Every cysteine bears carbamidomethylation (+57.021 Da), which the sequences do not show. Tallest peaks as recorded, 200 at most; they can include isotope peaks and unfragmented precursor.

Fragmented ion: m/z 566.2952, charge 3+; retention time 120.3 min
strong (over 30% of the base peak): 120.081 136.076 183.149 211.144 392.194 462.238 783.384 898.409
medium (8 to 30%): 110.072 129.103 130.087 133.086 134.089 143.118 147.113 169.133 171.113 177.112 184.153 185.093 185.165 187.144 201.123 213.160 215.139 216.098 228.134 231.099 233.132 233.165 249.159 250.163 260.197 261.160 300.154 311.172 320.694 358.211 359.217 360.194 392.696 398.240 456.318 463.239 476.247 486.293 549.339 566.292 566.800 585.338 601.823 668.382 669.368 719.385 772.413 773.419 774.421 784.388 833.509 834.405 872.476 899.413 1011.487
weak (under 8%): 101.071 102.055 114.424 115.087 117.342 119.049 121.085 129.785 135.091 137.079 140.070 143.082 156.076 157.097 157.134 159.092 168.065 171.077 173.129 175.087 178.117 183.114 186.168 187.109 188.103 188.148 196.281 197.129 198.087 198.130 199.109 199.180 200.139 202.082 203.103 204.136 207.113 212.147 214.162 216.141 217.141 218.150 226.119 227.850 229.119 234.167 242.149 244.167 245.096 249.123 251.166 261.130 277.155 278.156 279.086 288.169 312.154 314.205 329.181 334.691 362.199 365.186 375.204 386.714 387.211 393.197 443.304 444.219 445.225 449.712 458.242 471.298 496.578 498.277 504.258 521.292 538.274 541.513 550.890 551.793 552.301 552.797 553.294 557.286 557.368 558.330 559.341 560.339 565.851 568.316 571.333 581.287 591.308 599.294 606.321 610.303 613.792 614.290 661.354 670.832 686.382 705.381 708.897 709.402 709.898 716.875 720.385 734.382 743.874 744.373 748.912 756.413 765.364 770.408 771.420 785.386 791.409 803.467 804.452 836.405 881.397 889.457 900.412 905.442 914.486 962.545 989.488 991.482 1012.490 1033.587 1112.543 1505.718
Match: PIFLNTIDPSHPM[Oxidation]AK (confidence 0.99)
Mods: oxidation on M13
Theoretical neutral mass: 1695.8654 Da
Share of listed intensity explained: 57%
Bond coverage: 12 of 14
Measured neutral mass: 1695.864 Da
Order not fixed by the main ion series: P1-I2, P9-S10
Interpreted peaks:
110.072 → imm(H)
120.081 → imm(F)
121.085 → imm(F) 13C
129.103 → y1-H2O
130.087 → y1-NH3
147.113 → y1
157.097 → int(PS-CO)
183.149 → a2
184.153 → a2 13C
185.093 → int(PS)
187.144 → int(TI-CO)
188.103 → int(NT-CO)
188.148 → int(TI-CO) 13C
197.129 → int(TI-H2O)
198.087 → int(NT-H2O)
200.139 → y2-H2O
201.123 → y2-NH3
211.144 → b2
212.147 → b2 13C
215.139 → int(TI)
216.098 → int(NT)
216.141 → int(TI) 13C
218.150 → y2
228.134 → int(LN)
229.119 → int(ID)
233.165 → int(IF-CO)
234.167 → int(IF-CO) 13C
245.096 → int(PM[Oxidation])
261.160 → int(IF)
300.154 → y5^2
311.172 → int(LNT-H2O)
329.181 → int(LNT)
358.211 → b3
359.217 → b3 13C
360.194 → y7-CH4SO^2
365.186 → y3
375.204 → int(FLN)
392.194 → y7^2
392.696 → y7^2 13C
393.197 → y7^2 13C2
398.240 → y4-CH4SO
443.304 → a4
449.712 → y8^2
462.238 → y4
463.239 → y4 13C
471.298 → b4
476.247 → int(FLNT)
568.316 → b5-NH3
585.338 → b5
599.294 → y5
613.792 → y11^2
614.290 → y11^2 13C
668.382 → b6-H2O
669.368 → b6-NH3
686.382 → b6
719.385 → y7-CH4SO
720.385 → y7-CH4SO 13C
743.874 → y13^2
744.373 → y13^2 13C
765.364 → y7-H2O
783.384 → y7
784.388 → y7 13C
785.386 → y7 13C2
791.409 → y14-H2O^2
898.409 → y8
899.413 → y8 13C
900.412 → y8 13C2
914.486 → b8
1011.487 → y9
1012.490 → y9 13C
1112.543 → y10

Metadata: Organism: Homo sapiens. Experimental condition: method: Q Exactive, LC-MS/MS. Enzyme: trypsin. Frag. method: HCD.